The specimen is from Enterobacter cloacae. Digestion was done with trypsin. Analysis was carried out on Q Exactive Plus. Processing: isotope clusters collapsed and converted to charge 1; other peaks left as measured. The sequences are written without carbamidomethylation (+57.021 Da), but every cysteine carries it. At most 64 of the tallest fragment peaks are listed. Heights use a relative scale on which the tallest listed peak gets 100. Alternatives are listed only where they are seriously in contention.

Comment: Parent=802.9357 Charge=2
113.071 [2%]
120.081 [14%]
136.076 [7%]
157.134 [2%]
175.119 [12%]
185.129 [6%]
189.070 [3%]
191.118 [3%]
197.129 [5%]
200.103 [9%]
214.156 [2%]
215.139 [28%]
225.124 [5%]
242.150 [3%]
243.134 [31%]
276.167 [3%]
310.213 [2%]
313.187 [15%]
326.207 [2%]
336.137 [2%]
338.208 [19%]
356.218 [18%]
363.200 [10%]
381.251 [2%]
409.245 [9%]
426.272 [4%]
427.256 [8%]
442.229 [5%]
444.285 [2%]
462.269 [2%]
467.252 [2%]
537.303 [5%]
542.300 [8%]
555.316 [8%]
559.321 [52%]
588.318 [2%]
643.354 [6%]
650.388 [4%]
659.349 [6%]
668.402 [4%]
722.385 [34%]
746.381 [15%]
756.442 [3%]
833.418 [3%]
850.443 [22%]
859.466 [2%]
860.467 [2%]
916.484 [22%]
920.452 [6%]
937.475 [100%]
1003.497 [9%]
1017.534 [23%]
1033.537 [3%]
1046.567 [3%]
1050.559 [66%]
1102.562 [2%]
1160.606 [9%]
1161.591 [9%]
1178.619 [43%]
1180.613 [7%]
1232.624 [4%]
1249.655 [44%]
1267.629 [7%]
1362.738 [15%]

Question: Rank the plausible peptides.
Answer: EILAQLSQYPVSTR (secure, 99%)

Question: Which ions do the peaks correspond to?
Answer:
| m/z | ion |
|---|---|
| 175.12 | y1+ |
| 276.17 | y2+ |
| 363.20 | y3+ |
| 462.27 | y4+ |
| 559.32 | y5+ |
| 722.39 | y6+ |
| 850.44 | y7+ |
| 937.48 | y8+ |
| 1050.56 | y9+ |
| 1178.62 | y10+ |
| 1249.66 | y11+ |
| 1362.74 | y12+ |
| 243.13 | b2+ |
| 356.22 | b3+ |
| 427.26 | b4+ |
| 555.32 | b5+ |
| 668.40 | b6+ |
| 833.42 | y7-NH3+ |
| 920.45 | y8-NH3+ |
| 1033.54 | y9-NH3+ |
| 1160.61 | y10-H2O+ |
| 1161.59 | y10-NH3+ |
| 1232.62 | y11-NH3+ |
| 225.12 | b2-H2O+ |
| 338.21 | b3-H2O+ |
| 409.25 | b4-H2O+ |
| 537.30 | b5-H2O+ |
| 650.39 | b6-H2O+ |
| 215.14 | a2+ |
| 157.13 | int LA-CO |
| 185.13 | int LA |
| 197.13 | int PV |
| 200.10 | int AQ |
| 214.16 | int QL-CO |
| 242.15 | int QL |
| 313.19 | int LAQ |
| 426.27 | int ILAQ |
| 136.08 | imm Y |

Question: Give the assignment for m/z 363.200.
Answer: m/z 363.200 corresponds to y3+, i.e. the last 3 residues (STR), charge 1+.

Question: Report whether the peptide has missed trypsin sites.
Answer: No site was missed.

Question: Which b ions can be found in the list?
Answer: b2, b3, b4, b5 and b6.